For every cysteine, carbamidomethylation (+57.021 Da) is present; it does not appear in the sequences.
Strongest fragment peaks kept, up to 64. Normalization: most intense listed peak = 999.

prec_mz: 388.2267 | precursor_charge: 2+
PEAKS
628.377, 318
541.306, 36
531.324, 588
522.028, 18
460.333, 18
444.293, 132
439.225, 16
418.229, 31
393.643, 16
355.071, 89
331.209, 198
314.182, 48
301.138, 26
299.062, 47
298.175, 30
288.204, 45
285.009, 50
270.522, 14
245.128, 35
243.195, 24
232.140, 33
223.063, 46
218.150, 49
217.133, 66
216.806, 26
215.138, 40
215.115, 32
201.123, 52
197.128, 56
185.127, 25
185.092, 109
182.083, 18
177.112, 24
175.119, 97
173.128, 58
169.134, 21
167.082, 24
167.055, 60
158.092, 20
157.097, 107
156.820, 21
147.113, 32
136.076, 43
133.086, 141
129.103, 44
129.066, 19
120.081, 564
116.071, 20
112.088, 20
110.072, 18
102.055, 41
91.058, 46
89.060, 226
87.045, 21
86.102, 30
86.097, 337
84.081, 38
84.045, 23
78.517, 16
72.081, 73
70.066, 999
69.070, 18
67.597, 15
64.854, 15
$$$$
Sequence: MLSLVGR 99%
Calculated mass: 774.4422 Da
Backbone bonds with an ion: 5 of 6
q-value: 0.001
Measured neutral mass: 774.439 Da
Order not fixed by the main ion series: M1-L2
Matched peaks:
m/z 175.119: y1+
m/z 232.140: y2+
m/z 331.209: y3+
m/z 444.293: y4+
m/z 531.324: y5+
m/z 158.092: y1-NH3+
m/z 215.115: y2-NH3+
m/z 314.182: y3-NH3+
m/z 72.081: V immonium
m/z 86.097: L/I immonium
m/z 112.088: R-NH3 immonium

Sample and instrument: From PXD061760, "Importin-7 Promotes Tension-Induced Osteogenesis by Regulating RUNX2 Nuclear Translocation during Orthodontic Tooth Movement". The sample analysed here came from Rattus norvegicus. The protease used was trypsin. Which instrument? Q Exactive. Multiply charged fragments may be listed at their singly charged m/z, since the data were charge-deconvoluted.